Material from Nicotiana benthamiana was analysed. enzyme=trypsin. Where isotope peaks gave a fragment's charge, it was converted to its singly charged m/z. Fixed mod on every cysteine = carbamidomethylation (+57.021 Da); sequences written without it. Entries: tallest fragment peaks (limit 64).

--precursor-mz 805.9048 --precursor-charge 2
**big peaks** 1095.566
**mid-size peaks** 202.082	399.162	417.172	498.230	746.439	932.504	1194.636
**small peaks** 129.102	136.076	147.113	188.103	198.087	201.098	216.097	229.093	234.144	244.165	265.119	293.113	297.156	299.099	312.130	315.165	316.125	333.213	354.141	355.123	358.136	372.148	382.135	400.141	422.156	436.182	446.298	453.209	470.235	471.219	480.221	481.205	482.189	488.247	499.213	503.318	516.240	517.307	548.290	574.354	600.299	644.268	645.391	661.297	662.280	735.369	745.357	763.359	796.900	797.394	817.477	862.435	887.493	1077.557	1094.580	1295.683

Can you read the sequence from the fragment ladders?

With m/z 805.9048 and charge 2+, the precursor has a neutral mass of 1609.795 Da.

The y ladder begins at 19.018 (water plus a proton) and is read from the C-terminus:
y1 147.113: +128.095 = K
y2 234.144: +87.031 = S
y3 333.213: +99.069 = V
y4 446.298: +113.085 = L/I
y5 503.318: +57.020 = G
y6 574.354: +71.036 = A
y7 645.391: +71.037 = A
y8 746.439: +101.048 = T
y9 817.477: +71.038 = A
y10 932.504: +115.027 = a gap consistent with D
y11 1095.566: +163.062 = Y
y12 1194.636: +99.070 = V
y13 1295.683: +101.047 = T
From the final y ion to the full peptide (MH+): 315.12 = perhaps E + W (order unknown)

b ladder (N-terminus first), start = proton (1.007):
b2 202.082: +201.075 = perhaps N + S (order unknown)
b3 316.125: +114.043 = N
b4 417.172: +101.047 = T
b5 516.240: +99.068 = V

Reading, N- to C-terminus: [gap 201.075]NTVY[gap 115.027]ATAAGLVSK (unresolved stretches are given as masses). Each L may be isoleucine.

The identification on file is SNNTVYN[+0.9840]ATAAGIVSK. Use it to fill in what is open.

The gap of 201.075 is SN, calculated 201.075.
The gap of 115.027 is N[+0.9840], calculated 115.027.
Calculated mass 1609.795 Da; observed 1609.795 Da.

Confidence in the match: 99%
Marked peaks:
129.102 → y1-H2O
136.076 → immonium Y
147.113 → y1
188.103 → internal NT-CO
198.087 → internal NT-H2O
201.098 → internal NN-CO
202.082 → b2
216.097 → internal NT
229.093 → internal NN
234.144 → y2
297.156 → internal NTV-H2O
299.099 → b3-NH3
315.165 → internal NTV
316.125 → b3
333.213 → y3
399.162 → b4-H2O
417.172 → b4
446.298 → y4
488.247 → a5
498.230 → b5-H2O
499.213 → b5-NH3
503.318 → y5
516.240 → b5
548.290 → y11(2+)
574.354 → y6
645.391 → y7
661.297 → b6-H2O
662.280 → b6-NH3
746.439 → y8
796.900 → p-H2O(2+)
797.394 → p-NH3(2+)
817.477 → y9
932.504 → y10
1077.557 → y11-H2O
1095.566 → y11
1194.636 → y12
1295.683 → y13